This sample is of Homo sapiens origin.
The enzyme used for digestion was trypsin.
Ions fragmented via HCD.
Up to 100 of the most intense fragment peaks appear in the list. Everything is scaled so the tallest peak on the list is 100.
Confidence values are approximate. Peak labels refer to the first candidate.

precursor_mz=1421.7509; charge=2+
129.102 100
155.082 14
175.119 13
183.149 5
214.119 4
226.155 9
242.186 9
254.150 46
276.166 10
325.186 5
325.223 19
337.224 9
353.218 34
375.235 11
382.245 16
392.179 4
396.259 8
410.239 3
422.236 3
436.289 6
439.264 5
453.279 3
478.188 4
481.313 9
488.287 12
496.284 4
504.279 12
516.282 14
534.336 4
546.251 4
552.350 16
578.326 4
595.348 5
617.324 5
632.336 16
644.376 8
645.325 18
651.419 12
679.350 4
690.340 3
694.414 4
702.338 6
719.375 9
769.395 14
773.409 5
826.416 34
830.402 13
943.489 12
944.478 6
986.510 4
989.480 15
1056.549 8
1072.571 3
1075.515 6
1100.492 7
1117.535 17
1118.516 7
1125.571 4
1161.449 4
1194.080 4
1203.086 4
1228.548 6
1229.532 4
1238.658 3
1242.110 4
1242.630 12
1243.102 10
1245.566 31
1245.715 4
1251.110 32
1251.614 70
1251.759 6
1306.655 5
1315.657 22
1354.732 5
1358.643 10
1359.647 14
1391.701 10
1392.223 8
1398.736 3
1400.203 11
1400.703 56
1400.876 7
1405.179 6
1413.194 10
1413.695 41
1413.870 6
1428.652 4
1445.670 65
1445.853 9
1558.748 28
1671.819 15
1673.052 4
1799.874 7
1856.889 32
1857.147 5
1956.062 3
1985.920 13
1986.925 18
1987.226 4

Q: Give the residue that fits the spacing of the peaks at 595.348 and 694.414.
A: Taking the difference yields 99.066, in agreement with valine (V), residue mass 99.068.

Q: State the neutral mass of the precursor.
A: 2841.487 Da. Working: subtract the proton mass 1.00728 from the m/z, then multiply by 2.

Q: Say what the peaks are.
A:
175.12	y1 +R
276.17	y2 +T
375.24	y3 +V
504.28	y4 +E
632.34	y5 +Q
769.40	y6 +H
826.42	y7 +G
989.48	y8 +Y
1117.54	y9 +Q
214.12	b2 +(carb)-GL
439.26	b4 +KP
496.28	b5 +G
595.35	b6 +V
694.41	b7 +V
1242.63	y22-NH3^2
325.19	b3-NH3
422.24	b4-NH3
578.33	b6-NH3

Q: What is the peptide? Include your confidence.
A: (carb)-GLKPGVVYEGQLISIQQYGHQEVTR, 0.98

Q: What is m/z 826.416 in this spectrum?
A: Identity of m/z 826.416: y7 - the last 7 residues (GHQEVTR), charge 1+.

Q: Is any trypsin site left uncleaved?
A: No missed cleavages.